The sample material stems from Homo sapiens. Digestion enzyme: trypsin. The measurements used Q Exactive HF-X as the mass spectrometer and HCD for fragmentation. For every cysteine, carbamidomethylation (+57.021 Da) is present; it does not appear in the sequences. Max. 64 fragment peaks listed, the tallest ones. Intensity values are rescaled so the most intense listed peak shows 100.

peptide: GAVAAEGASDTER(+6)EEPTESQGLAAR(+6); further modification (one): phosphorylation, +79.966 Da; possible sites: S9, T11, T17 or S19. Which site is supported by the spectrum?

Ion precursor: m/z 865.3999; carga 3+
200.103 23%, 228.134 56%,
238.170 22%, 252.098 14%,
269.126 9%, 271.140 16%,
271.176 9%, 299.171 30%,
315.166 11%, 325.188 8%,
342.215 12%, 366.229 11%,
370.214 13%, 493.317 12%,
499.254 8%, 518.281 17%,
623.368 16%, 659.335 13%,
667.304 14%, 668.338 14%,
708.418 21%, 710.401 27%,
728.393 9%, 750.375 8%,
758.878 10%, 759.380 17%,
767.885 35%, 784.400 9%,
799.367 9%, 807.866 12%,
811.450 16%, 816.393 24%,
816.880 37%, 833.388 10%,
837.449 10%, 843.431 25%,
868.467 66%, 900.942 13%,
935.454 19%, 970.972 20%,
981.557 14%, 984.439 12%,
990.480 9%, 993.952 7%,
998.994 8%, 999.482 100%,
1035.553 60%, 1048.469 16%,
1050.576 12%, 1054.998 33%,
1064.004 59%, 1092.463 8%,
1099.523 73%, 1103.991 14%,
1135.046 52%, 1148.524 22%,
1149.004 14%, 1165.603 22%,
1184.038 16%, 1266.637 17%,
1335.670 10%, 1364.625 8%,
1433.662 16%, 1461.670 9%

Take y15++ at 843.431 and y16++ at 900.942: this evidence fits S9 and not T11. The ion evidence from y10++ at 518.281, y15++ at 843.431 and y10+ at 1035.553 matches a modified S9 and not a modification on T17. The evidence from y7+ at 708.418, y15++ at 843.431 and y10+ at 1035.553 fits S9 and not S19. The modification lies on S9, hence GAVAAEGAS(ph)DTER(+6)EEPTESQGLAAR(+6).

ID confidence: 99%
Marked peaks:
493.317	y5+
708.418	y7+ +SQ
837.449	y8+ +E
1035.553	y10+ +PT
518.281	y10++
728.393	y13++ +R(+6)EE
843.431	y15++ +TE
900.942	y16++ +D
984.439	y17++ +S(ph)
1048.469	y19++ +GA
1148.524	y21++ +AE
1184.038	y22++ +A
228.134	b3+ +GAV
299.171	b4+ +A
370.214	b5+ +A
499.254	b6+ +E
784.400	y14-NH3++
935.454	y17-H3PO4++
970.972	y18-H3PO4++
999.482	y19-H3PO4++
1064.004	y20-H3PO4++
1103.991	y20-H2O++
1099.523	y21-H3PO4++
1135.046	y22-H3PO4++
1461.670	b15-H3PO4+
271.176	a4+
342.215	a5+